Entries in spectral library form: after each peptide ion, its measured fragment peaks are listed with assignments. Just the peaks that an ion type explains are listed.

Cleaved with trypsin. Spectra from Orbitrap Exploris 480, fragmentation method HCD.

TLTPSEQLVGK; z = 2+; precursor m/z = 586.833
m/z=101.072; rel=4; annotation=imm Q
m/z=129.103; rel=3; annotation=y1-H2O
m/z=130.087; rel=1; annotation=y1-NH3
m/z=147.114; rel=5; annotation=y1
m/z=157.098; rel=2; annotation=int. VG
m/z=171.114; rel=3; annotation=int. TP-CO
m/z=185.093; rel=2; annotation=int. PS
m/z=186.126; rel=4; annotation=y2-H2O
m/z=187.145; rel=88; annotation=a2
m/z=199.110; rel=3; annotation=int. TP
m/z=204.135; rel=14; annotation=y2
m/z=215.140; rel=74; annotation=b2
m/z=242.150; rel=2; annotation=int. QL
m/z=270.184; rel=4; annotation=int. LVG
m/z=303.204; rel=6; annotation=y3
m/z=314.136; rel=2; annotation=int. PSE
m/z=316.188; rel=18; annotation=b3
m/z=341.219; rel=1; annotation=int. QLV
m/z=415.183; rel=1; annotation=int. TPSE
m/z=416.289; rel=5; annotation=y4
m/z=429.242; rel=52; annotation=y8++
m/z=442.197; rel=8; annotation=int. PSEQ
m/z=470.761; rel=19; annotation=y9-H2O++
m/z=479.766; rel=27; annotation=y9++
m/z=544.345; rel=6; annotation=y5
m/z=555.280; rel=16; annotation=int. PSEQL
m/z=577.833; rel=7; annotation=prec-H2O++
m/z=654.350; rel=13; annotation=int. PSEQLV
m/z=673.390; rel=5; annotation=y6
m/z=742.414; rel=2; annotation=y7-H2O
m/z=760.424; rel=22; annotation=y7
m/z=852.453; rel=2; annotation=b8-H2O
m/z=857.477; rel=100; annotation=y8
m/z=940.511; rel=2; annotation=y9-H2O
m/z=951.513; rel=2; annotation=b9-H2O
m/z=958.525; rel=45; annotation=y9
How sure: 99%

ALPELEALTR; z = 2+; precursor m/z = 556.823
m/z=157.134; rel=24; annotation=a2
m/z=175.120; rel=4; annotation=y1
m/z=185.130; rel=6; annotation=b2
m/z=199.109; rel=16; annotation=int. PE-CO
m/z=227.104; rel=31; annotation=int. PE
m/z=276.167; rel=2; annotation=y2
m/z=340.189; rel=7; annotation=int. LPE
m/z=389.254; rel=2; annotation=y3
m/z=455.756; rel=6; annotation=y8-H2O++
m/z=460.290; rel=12; annotation=y4
m/z=464.761; rel=100; annotation=y8++
m/z=469.231; rel=4; annotation=int. PELE
m/z=521.304; rel=2; annotation=y9++
m/z=540.268; rel=2; annotation=int. PELEA
m/z=589.333; rel=23; annotation=y5
m/z=653.350; rel=1; annotation=b6
m/z=702.418; rel=52; annotation=y6
m/z=813.456; rel=3; annotation=y7-H2O
m/z=831.461; rel=30; annotation=y7
m/z=928.515; rel=45; annotation=y8
How sure: 99%

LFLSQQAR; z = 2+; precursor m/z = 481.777
m/z=120.081; rel=40; annotation=imm F
m/z=158.093; rel=2; annotation=y1-NH3
m/z=175.120; rel=6; annotation=y1
m/z=201.125; rel=2; annotation=int. LS
m/z=233.166; rel=64; annotation=a2
m/z=246.158; rel=3; annotation=y2
m/z=261.161; rel=31; annotation=b2
m/z=351.698; rel=2; annotation=y6++
m/z=357.190; rel=5; annotation=y3-NH3
m/z=374.218; rel=3; annotation=y3
m/z=425.237; rel=2; annotation=y7++
m/z=461.279; rel=1; annotation=b4
m/z=485.253; rel=2; annotation=y4-NH3
m/z=502.275; rel=12; annotation=y4
m/z=571.299; rel=1; annotation=y5-H2O
m/z=572.285; rel=3; annotation=y5-NH3
m/z=589.308; rel=71; annotation=y5
m/z=684.384; rel=3; annotation=y6-H2O
m/z=702.393; rel=100; annotation=y6
m/z=849.462; rel=22; annotation=y7
How sure: 99%